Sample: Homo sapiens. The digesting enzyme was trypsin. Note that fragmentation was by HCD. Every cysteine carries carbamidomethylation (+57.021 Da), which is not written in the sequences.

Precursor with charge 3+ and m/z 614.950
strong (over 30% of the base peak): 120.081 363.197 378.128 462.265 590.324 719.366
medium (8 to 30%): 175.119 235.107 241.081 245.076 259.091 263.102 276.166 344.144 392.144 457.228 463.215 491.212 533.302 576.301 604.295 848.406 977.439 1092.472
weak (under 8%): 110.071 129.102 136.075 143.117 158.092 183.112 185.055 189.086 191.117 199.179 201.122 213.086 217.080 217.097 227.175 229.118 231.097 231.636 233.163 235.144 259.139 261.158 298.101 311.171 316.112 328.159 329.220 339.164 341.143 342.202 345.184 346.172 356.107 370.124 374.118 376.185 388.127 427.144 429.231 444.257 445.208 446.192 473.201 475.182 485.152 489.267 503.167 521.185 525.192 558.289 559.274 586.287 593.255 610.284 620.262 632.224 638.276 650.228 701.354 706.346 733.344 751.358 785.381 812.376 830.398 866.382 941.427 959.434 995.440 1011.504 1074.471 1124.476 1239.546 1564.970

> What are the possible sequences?
FDDLIFDEEEGAVSTR
Certainty: 0.99
Other possibilities: none

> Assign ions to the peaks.
y_1 (175.119), y_2 (276.166), y_3 (363.197), y_4 (462.265), y_4++ (231.636), y_5 (533.302), y_6 (590.324), y_7 (719.366), y_8 (848.406), y_10 (1092.472), y_11 (1239.546), b_2 (263.102), b_3 (378.128), b_4 (491.212), b_5 (604.295), b_6 (751.358), b_7 (866.382), b_8 (995.440), b_9 (1124.476), y_1-NH3 (158.092), y_2-NH3 (259.139), y_3-H2O (345.184), y_3-NH3 (346.172), y_4-H2O (444.257), y_7-H2O (701.354), y_8-H2O (830.398), y_9-H2O (959.434), y_10-H2O (1074.471), b_4-H2O (473.201), b_5-H2O (586.287), a_2 (235.107), a_4 (463.215), a_5 (576.301), internal ST (189.086), internal LI-CO (199.179), internal DL-CO (201.122), internal DE-CO (217.080), internal LI (227.175), internal DL (229.118), internal EE-CO (231.097), internal IF-CO (233.163), internal EE-H2O (241.081), internal DE (245.076), internal EE (259.091), internal IF (261.158), internal EEG-H2O (298.101), internal EEG (316.112), internal DLI (342.202), internal DDL (344.144), internal DEE-H2O (356.107), internal DEE (374.118), internal IFD (376.185), internal FDE (392.144), internal DDLI (457.228), internal DLIF (489.267), internal FDEE (521.185), immonium F (120.081)

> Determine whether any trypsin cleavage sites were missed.
No site was missed.

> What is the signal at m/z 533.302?
The annotation at m/z 533.302 is y_5, which stands for the last 5 residues (AVSTR), charge 1+.

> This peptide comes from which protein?
Acetyl-coenzyme A thioesterase (ACOT12, Q8WYK0), residues 164 to 179.

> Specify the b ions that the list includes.
b2, b3, b4, b5, b6, b7, b8 and b9.